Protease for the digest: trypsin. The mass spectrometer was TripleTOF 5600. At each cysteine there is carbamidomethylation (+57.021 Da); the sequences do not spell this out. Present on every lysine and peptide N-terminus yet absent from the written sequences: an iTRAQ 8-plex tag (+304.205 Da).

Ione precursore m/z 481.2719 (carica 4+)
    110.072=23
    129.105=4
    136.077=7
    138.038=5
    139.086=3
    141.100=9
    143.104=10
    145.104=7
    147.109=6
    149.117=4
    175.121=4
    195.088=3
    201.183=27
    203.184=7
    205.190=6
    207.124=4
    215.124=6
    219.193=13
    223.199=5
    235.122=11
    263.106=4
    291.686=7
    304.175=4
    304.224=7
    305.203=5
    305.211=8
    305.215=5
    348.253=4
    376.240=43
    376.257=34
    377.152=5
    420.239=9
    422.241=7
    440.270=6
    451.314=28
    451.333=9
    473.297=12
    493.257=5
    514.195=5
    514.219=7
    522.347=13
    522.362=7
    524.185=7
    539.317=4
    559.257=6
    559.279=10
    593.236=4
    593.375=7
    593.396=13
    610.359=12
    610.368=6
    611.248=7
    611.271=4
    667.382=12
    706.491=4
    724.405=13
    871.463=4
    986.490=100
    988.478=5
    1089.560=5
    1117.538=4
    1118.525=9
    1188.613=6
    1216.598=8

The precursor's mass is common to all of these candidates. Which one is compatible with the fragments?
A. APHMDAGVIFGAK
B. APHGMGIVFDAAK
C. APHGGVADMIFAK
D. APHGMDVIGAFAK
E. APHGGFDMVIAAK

E fits best.

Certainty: confident, 99%
Peak identities:
986.490 → b7
376.257 → b1
451.314 → y1
110.072 → immonium H
724.405 → b5
593.396 → y3
610.359 → b3
473.297 → b2
667.382 → b4
559.279 → b8++
305.211 → whole tag
1216.598 → b9
522.362 → y2
1188.613 → a9
348.253 → a1
871.463 → b6
1117.538 → b8
195.088 → internal-HG